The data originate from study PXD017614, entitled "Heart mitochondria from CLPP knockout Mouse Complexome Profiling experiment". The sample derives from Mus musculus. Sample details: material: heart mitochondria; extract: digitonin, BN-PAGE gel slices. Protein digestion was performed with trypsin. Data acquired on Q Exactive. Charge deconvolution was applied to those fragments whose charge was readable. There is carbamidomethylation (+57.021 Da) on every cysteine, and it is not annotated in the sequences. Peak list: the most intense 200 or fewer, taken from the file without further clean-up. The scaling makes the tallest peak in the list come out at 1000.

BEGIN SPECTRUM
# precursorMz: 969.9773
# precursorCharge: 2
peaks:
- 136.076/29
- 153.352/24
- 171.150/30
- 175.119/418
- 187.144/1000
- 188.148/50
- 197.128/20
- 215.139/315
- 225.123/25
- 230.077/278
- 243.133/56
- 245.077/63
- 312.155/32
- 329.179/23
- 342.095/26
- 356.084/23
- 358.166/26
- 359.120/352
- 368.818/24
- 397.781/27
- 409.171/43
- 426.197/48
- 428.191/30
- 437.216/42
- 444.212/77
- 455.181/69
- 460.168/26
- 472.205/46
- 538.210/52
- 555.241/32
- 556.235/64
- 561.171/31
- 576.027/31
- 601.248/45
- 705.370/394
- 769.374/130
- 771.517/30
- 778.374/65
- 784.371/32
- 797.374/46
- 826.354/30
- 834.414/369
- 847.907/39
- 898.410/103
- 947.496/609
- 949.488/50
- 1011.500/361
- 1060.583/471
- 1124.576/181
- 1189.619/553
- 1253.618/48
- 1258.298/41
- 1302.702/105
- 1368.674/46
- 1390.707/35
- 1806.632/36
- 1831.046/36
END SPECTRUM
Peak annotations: y1 = 175.119; y3 = 437.216; y6 = 769.374; y7 = 898.410; y8 = 1011.500; y9 = 1124.576; y10 = 1253.618; b2 = 215.139; b3 = 329.179; b4 = 444.212; y6-CH4SO = 705.370; y7-CH4SO = 834.414; y8-CH4SO = 947.496; y9-CH4SO = 1060.583; y10-CH4SO = 1189.619; y11-CH4SO = 1302.702; b2-H2O = 197.128; b3-NH3 = 312.155; b4-H2O = 426.197; b5-H2O = 555.241; b5-NH3 = 556.235; b7-H2O = 797.374; a2 = 187.144; internal EL-H2O = 225.123; internal ND = 230.077; internal EL = 243.133; internal DE = 245.077; internal NDE = 359.120; internal LNDE = 472.205; a2 M+1 = 188.148
Peptide candidates:
  TLNDELEIIEGM(+15.99)KFDR (prob. 99%)
Mods: oxidation on M12 | Calculated monoisotopic mass: 1937.9404 Da | Precursor mass error: -0.2 ppm | Explained intensity: 87% | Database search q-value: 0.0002 | Source protein: 60 kDa heat shock protein, mitochondrial (Hspd1, P63038) | Residues: 206-221 | Species: Mus musculus | Observed mass: 1937.940 Da